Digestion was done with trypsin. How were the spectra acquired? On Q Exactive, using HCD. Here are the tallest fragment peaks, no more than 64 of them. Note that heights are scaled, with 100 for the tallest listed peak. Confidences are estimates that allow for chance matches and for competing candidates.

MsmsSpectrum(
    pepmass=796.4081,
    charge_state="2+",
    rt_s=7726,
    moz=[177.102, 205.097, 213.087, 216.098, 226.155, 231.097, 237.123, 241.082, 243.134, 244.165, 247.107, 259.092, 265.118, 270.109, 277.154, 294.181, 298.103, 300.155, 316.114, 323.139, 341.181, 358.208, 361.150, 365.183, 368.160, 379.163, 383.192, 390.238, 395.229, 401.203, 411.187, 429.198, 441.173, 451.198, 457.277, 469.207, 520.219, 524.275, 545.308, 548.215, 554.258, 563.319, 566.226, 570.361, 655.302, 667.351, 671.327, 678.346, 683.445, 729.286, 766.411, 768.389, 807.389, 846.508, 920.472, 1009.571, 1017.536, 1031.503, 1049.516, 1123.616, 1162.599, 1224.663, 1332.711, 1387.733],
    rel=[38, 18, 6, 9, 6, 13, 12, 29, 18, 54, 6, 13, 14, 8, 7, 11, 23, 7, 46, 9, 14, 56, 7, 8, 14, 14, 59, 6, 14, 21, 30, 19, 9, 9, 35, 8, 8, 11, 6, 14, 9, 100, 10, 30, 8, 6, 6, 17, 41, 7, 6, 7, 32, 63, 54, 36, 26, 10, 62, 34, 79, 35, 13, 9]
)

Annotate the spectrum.
y2 +PK = 244.165; y3 +N = 358.208; y4 +V = 457.277; y5 +I = 570.361; y6 +L = 683.445; y7 +Y = 846.508; y8 +Y = 1009.571; y9 +N = 1123.616; y10 +T = 1224.663; y11 +Y = 1387.733; b2 +GF = 205.097; b3 +Y = 368.160; b4 +T = 469.207; y2-18 = 226.155; y3-17 = 341.181; b4-18 = 451.198; b5-17 = 566.226; b6-17 = 729.286; a2 = 177.102; int(YTN-18) = 361.150; int(YTN) = 379.163; int(YLI) = 390.238; int(NYYL) = 554.258

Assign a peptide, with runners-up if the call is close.
GFYTNYYLIVNPK - high